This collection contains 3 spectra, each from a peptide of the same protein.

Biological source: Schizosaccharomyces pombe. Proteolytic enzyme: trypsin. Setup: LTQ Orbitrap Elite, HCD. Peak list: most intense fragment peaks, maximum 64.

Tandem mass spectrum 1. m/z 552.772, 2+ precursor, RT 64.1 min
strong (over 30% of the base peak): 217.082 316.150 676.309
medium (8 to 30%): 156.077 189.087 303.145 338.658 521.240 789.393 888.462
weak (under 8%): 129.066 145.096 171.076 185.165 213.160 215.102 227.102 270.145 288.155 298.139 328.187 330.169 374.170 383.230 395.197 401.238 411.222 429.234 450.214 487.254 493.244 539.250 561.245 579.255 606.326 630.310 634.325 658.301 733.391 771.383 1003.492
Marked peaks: y1 = 156.077, y2 = 303.145, y3 = 450.214, y4 = 579.255, y5 = 676.309, y5++ = 338.658, y6 = 789.393, y6++ = 395.197, y7 = 888.462, y8 = 1003.492, b2 = 217.082, b3 = 316.150, b4 = 429.234, y4-H2O = 561.245, y5-H2O = 658.301, y6-H2O = 771.383, y8-H2O++ = 493.244, b3-H2O = 298.139, b4-H2O = 411.222, a2 = 189.087, a3 = 288.155, a4 = 401.238, internal VL-CO = 185.165, internal VL = 213.160, internal DV = 215.102, internal PE = 227.102, internal DVL = 328.187, internal PEF = 374.170, internal LPEF = 487.254, internal PEFF = 521.240
Rank 1: TDVLPEFFH
Probability correct: 99%

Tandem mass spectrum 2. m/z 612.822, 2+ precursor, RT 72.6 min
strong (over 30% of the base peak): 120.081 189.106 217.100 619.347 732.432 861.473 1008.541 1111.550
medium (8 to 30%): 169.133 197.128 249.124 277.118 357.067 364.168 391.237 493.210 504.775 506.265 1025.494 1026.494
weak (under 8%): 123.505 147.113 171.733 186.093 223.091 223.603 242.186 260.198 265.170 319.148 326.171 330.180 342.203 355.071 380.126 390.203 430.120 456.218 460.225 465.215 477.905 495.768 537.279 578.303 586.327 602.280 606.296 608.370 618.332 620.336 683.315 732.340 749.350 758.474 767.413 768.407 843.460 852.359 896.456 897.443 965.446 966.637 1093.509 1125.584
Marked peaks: y1 = 147.113, y2 = 260.198, y3 = 391.237, y4 = 506.265, y5 = 619.347, y6 = 732.432, y7 = 861.473, y8 = 1008.541, y8++ = 504.775, y9 = 1111.550, b2 = 217.100, b3 = 364.168, b4 = 493.210, b5 = 606.296, b8 = 965.446, y2-H2O = 242.186, y7-H2O = 843.460, y8-H2O++ = 495.768, a2 = 189.106, a4 = 465.215, a5 = 578.303, internal FE-CO = 249.124, internal FE = 277.118, internal LID = 342.203, internal CFE = 380.126, internal FEL = 390.203, imm. F = 120.081
Rank 1: ICFELIDMLK
Probability correct: 99%

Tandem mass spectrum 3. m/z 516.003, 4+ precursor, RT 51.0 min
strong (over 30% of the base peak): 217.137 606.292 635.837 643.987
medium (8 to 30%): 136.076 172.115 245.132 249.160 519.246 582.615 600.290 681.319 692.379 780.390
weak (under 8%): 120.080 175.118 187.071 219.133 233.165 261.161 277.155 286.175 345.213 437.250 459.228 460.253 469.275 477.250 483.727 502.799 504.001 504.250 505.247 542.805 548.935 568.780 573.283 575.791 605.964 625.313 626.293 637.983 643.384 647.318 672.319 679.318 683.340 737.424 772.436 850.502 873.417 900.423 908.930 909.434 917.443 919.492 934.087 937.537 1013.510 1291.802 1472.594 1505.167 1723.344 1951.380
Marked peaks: y1 = 175.118, y3 = 437.250, y3++ = 219.133, y5 = 681.319, y6 = 780.390, y7 = 917.443, y7++ = 459.228, y9++ = 573.283, y11++ = 679.318, y12+++ = 505.247, y13+++ = 548.935, y14++ = 873.417, y14+++ = 582.615, y15++ = 908.930, y15+++ = 606.292, y16+++ = 643.987, b2 = 245.132, y7-NH3 = 900.423, a2 = 217.137, internal IAT = 286.175, imm. Y = 136.076, y15++ iso1 = 909.434
Rank 1: MIATMRPDIDHVDEYVR
Probability correct: 99%

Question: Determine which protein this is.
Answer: U2 snRNP component prp10 (prp10, Q10178).

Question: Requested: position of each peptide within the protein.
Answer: MIATMRPDIDHVDEYVR (510-526), TDVLPEFFH (709-717), ICFELIDMLK (959-968).

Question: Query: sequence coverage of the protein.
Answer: 3% of the protein: 36 of 1205 residues.